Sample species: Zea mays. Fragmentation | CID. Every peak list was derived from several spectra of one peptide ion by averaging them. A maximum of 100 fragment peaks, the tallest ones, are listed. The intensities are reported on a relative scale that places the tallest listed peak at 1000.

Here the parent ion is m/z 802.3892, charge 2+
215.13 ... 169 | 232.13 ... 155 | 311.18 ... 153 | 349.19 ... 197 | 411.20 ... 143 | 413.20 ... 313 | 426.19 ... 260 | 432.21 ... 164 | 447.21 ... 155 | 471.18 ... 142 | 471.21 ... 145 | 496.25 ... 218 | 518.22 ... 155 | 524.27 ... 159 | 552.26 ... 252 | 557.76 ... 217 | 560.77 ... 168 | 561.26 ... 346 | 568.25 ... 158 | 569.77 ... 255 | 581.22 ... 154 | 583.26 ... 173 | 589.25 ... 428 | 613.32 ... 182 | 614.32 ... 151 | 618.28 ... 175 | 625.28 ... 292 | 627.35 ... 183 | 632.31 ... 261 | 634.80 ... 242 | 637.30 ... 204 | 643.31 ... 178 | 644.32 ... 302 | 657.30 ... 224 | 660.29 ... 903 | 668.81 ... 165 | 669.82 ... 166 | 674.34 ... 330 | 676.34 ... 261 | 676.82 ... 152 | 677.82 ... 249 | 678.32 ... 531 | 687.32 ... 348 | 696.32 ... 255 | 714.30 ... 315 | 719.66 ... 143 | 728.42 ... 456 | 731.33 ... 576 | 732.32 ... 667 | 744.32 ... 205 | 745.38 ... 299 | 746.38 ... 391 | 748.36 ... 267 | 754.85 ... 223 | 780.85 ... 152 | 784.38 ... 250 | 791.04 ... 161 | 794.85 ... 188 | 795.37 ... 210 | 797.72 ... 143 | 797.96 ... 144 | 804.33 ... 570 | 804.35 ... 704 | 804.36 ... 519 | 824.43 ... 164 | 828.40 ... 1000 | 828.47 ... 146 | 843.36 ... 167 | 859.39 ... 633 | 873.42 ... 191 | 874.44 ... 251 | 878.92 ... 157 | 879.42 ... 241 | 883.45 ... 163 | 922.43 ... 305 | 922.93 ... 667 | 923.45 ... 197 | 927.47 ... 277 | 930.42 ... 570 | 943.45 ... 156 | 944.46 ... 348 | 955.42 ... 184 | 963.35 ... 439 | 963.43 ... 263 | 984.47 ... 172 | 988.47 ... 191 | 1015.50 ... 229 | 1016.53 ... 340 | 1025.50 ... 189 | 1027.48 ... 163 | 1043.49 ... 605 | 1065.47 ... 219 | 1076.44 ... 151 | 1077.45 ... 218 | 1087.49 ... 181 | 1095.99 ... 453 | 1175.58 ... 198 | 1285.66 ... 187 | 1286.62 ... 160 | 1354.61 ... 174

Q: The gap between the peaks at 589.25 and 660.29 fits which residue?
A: The difference is 71.04, which corresponds to alanine (A), residue mass 71.04.

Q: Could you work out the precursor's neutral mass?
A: 1602.764 Da = 2 × (m/z − 1.00728).

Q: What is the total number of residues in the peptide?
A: The peptide has 15 residues.

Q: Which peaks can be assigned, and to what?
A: y2 +VN = 232.13, y4 +QS = 447.21, y5 +N = 561.26, y6 +L = 674.34, y7 +A = 745.38, y8 +Q = 873.42, y9 +A = 944.46, y10 +A = 1015.50, b5 = 589.25, b6 +A = 660.29, b7 +A = 731.33, b8 +Q = 859.39, b9 +A = 930.42, b10 +L = 1043.49, y6-NH3 = 657.30, y9-NH3 = 927.47, b7-NH3 = 714.30, b10-H2O = 1025.50, b13-H2O = 1354.61, internal PQEA = 426.19, internal PQEAAQ = 625.28

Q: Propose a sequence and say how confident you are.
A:
1. FSPQEAAQALNQSVN (high, 99%)

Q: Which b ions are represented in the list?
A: b5, b6, b7, b8, b9 and b10.

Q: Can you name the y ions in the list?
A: y2, y4, y5, y6, y7, y8, y9 and y10.